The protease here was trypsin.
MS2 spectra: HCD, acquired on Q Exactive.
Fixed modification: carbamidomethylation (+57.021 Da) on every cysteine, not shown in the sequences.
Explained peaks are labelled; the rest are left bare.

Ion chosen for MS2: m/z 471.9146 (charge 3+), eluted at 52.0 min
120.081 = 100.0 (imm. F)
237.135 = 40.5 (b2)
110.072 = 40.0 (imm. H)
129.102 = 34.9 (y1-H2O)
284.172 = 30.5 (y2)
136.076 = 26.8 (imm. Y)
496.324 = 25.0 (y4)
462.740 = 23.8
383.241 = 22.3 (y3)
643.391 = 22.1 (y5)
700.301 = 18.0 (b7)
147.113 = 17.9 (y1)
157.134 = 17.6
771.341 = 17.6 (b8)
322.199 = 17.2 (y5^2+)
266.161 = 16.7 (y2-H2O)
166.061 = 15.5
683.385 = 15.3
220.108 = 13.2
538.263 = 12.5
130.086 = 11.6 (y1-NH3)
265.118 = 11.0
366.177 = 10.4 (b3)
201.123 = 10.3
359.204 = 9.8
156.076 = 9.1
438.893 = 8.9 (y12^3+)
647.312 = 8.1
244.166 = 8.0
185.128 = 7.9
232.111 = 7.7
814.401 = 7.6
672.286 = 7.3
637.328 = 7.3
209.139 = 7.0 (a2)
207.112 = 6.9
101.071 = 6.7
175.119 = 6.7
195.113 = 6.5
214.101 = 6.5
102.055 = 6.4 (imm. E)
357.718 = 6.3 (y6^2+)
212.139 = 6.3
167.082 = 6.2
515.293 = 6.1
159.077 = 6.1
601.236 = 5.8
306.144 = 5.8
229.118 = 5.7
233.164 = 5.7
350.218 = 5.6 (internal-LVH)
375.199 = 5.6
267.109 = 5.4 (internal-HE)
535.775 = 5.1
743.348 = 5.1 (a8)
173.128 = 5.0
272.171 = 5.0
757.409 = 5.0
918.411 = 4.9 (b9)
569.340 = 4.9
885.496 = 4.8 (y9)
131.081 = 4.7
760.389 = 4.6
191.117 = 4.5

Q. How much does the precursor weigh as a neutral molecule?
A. The calculation (m/z − 1.00728) × 3 returns 1412.722 Da.

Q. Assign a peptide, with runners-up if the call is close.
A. VHEYGGGAFLVHK
Conf.: near certain, 99%